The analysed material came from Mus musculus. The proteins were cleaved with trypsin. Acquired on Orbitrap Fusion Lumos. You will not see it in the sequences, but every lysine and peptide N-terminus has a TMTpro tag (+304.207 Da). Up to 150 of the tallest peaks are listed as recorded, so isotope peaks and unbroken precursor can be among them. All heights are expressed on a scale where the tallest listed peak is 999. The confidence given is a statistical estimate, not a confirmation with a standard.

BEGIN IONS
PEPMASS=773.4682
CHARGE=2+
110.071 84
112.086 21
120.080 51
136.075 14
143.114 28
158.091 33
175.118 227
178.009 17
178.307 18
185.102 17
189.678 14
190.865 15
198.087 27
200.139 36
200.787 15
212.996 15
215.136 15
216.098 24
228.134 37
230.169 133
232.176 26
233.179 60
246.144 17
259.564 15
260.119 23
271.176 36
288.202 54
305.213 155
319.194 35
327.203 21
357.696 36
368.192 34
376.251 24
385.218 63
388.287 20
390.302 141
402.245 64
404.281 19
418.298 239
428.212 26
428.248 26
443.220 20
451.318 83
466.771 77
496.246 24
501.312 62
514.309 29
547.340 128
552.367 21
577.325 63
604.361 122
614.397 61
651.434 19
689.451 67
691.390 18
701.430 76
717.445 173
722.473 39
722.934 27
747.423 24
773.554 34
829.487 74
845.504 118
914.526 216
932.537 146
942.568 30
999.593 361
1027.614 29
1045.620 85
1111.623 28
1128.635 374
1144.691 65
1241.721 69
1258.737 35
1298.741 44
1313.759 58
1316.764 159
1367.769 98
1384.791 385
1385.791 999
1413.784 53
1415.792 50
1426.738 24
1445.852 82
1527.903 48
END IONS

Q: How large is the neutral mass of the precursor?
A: Take the m/z, subtract 1.00728, multiply what remains by 2, and you get 1544.922 Da.

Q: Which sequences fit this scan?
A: IEGLQSLVNLR (confidence 99%)

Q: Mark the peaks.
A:
- imm(R-NH3), 112.086
- y1-NH3, 158.091
- y1, 175.118
- QS-H2O internal, 198.087
- NL-CO internal, 200.139
- QS internal, 216.098
- NL internal, 228.134
- y2-NH3, 271.176
- y2, 288.202
- intact tag, 305.213
- LVN internal, 327.203
- y3-NH3, 385.218
- a1, 390.302
- y3, 402.245
- b1, 418.298
- EGLQ internal, 428.212
- QSLV internal, 428.248
- y4, 501.312
- b2, 547.340
- b3, 604.361
- y5, 614.397
- a4, 689.451
- y6, 701.430
- b4, 717.445
- y7, 829.487
- b5, 845.504
- b6-H2O, 914.526
- b6, 932.537
- y8, 942.568
- y9, 999.593
- b7-H2O, 1027.614
- b7, 1045.620
- y10, 1128.635
- b8, 1144.691
- b9, 1258.737